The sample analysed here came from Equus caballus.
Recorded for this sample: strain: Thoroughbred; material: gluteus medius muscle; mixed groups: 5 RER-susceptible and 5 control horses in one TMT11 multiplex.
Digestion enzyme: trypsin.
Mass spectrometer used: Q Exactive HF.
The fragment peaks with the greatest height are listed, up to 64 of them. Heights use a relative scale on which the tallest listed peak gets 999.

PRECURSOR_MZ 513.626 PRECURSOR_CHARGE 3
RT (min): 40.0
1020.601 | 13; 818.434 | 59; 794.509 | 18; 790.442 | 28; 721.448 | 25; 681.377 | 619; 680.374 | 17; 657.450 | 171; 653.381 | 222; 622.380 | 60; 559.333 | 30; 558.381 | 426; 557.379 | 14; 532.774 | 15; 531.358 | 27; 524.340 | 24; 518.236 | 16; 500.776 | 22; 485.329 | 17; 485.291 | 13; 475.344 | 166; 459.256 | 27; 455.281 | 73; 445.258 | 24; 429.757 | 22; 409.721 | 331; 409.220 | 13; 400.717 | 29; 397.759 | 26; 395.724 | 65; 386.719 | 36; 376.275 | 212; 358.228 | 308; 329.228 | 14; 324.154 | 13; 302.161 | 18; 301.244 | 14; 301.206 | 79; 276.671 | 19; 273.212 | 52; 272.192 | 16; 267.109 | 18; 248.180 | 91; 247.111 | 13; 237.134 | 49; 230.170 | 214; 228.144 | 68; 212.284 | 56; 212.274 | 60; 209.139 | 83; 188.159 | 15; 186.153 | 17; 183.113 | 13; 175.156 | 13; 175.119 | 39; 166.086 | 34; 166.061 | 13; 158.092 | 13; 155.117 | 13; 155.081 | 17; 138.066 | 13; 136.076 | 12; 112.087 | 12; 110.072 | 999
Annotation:
  376.275 y1
  475.344 y2
  622.380 y3
  721.448 y4
  429.757 y5(2+)
  301.206 b1
  358.228 b2
  455.281 b3
  681.377 b5
  818.434 b6
  409.721 b6(2+)
  459.256 b7(2+)
  532.774 b8(2+)
  558.381 y3-64
  657.450 y4-64
  794.509 y5-64
  397.759 y5-64(2+)
  1020.601 y7-64
  400.717 b6-18(2+)
  273.212 a1
  653.381 a5
  790.442 a6
  155.081 int GP
  209.139 int HV-28
  237.134 int HV
  247.111 int VM(+15.99)
  267.109 int EH
  324.154 int PPE
  110.072 immonium H
  230.170 intact tag
Best candidate: (+229.16)-AGPPEHVM(+15.99)VK(+229.16)
Match probability: 99%
Alternative assignments: none in contention
Modifications: a TMT 6/10/11-plex tag on the N-terminus, oxidation on M8 and a TMT 6/10/11-plex tag on K10; Formula: C63[13C]8H117N15[15N]2O18S; Theoretical neutral mass: 1537.8692 Da; Intensity explained: 83%; Source protein: Myosin-binding protein C, fast-type (MYBPC2, A0A3Q2KR66); Protein positions: 1002-1011; Protein's organism: Equus caballus; Measured neutral mass: 1537.856 Da; Stretches of unproven order: P4-E5